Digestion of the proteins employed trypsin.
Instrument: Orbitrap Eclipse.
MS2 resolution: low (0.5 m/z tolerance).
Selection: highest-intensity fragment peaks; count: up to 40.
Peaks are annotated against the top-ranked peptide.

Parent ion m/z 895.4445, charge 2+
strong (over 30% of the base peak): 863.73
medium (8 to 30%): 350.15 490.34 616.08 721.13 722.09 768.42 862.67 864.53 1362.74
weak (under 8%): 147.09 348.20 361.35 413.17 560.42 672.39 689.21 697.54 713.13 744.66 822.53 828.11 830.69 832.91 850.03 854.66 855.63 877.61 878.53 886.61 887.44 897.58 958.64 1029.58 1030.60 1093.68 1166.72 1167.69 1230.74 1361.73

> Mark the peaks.
mz,ion
147.09,y1 +K
361.35,y3 +TL
490.34,y4 +E
1093.68,y10
1230.74,y11 +H
616.08,y11^2+
721.13,y13^2+ +PI
350.15,b3 +YGE
560.42,b5 +PI
697.54,b6 +H
768.42,b7 +A
877.61,y8-NH3
886.61,precursor-H2O^2+

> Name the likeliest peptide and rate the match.
#1 YGEPIHAQGM[Oxidation]TVETLK | confident

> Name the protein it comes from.
Acyltransferase domain-containing protein (TGME49_240860, A0A125YWP9), residues 230 to 245.

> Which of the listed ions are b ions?
b3, b5, b6 and b7.

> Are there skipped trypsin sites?
No.